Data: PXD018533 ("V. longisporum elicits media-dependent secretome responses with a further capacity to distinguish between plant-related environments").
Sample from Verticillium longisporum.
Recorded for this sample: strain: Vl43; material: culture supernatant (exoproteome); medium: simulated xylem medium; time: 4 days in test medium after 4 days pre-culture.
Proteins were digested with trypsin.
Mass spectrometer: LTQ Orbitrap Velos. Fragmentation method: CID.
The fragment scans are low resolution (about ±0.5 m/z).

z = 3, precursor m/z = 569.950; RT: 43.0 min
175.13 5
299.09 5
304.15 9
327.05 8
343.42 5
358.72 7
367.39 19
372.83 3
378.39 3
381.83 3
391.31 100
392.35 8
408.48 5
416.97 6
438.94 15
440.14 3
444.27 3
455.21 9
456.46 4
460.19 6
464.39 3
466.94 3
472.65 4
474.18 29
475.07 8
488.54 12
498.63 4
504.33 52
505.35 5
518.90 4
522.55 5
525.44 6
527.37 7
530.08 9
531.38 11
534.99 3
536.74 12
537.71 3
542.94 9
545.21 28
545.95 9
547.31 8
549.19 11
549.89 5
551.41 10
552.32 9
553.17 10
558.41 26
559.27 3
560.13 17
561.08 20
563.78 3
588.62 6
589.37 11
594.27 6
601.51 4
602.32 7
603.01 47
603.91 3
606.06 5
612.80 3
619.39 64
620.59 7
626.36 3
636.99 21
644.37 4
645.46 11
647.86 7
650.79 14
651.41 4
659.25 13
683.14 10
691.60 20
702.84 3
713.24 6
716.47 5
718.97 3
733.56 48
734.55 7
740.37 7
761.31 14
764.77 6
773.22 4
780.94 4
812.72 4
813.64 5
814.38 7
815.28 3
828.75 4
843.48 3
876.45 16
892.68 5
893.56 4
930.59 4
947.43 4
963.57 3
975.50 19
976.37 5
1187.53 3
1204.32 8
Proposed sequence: YYLHALDVNDLSER - 99%
PTMs: none; Chemical formula: C76H114N20O25; Calculated mass: 1706.8264 Da; Share of listed intensity explained: 52%; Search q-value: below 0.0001; Measured neutral mass: 1706.828 Da; Order not fixed by the main ion series: L3-L6
Annotated peaks:
m/z 175.13: y1
m/z 304.15: y2
m/z 327.05: b2
m/z 367.39: y6^2
m/z 391.31: y3
m/z 392.35: y3+i
m/z 438.94: b7^2
m/z 474.18: y8^2
m/z 488.54: b8^2
m/z 504.33: y4
m/z 505.35: y4+i
m/z 545.21: b9^2
m/z 603.01: b10^2
m/z 619.39: y5
m/z 659.25: b11^2
m/z 691.60: y12^2
m/z 702.84: b12^2
m/z 733.56: y6
m/z 734.55: y6+i
m/z 761.31: b6
m/z 876.45: b7
m/z 947.43: y8
m/z 975.50: b8
m/z 976.37: b8+i